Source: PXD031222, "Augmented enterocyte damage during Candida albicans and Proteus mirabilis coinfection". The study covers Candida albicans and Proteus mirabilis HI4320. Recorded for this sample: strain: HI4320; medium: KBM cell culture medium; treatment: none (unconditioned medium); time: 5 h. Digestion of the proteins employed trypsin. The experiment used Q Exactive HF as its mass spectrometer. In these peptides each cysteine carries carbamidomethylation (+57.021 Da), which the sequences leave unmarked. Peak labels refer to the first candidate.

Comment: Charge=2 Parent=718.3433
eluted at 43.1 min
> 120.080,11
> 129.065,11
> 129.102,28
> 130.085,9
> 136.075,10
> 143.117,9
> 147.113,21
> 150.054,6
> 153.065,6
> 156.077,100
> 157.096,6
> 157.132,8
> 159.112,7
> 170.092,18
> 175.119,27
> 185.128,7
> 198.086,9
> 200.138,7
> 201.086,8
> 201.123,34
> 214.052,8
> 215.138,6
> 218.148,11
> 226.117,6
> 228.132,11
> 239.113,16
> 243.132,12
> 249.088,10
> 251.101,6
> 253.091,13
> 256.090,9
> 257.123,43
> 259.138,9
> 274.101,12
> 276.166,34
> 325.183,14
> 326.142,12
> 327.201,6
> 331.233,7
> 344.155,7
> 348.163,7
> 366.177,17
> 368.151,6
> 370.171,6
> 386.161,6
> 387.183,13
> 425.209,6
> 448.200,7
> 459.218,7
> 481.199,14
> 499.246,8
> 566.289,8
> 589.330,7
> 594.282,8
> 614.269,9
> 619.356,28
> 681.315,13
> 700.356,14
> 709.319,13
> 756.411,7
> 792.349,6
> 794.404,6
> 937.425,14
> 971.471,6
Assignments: 129.065: b2; 156.077: y1; 239.113: b3-18; 257.123: b3; 326.142: b4-18; 344.155: b4; 366.177: int IDH; 368.151: y3-18; 386.161: y3; 481.199: int DHID; 499.246: y4; 614.269: y5; 681.315: y12-17(2+); 709.319: b7; 937.425: b9
Top candidate: GAQSIDHIDIETH, firm
Elemental formula: C60H94N18O23 | Precursor mass error: -1.3 ppm | Matched intensity: 35% | Bonds covered: 8 of 12 | Source protein: DNA topoisomerase 4 subunit A (parC, B4F2J2) | Protein's organism: Proteus mirabilis | Order not fixed by the main ion series: G1-A2, I5-H7, E11-T12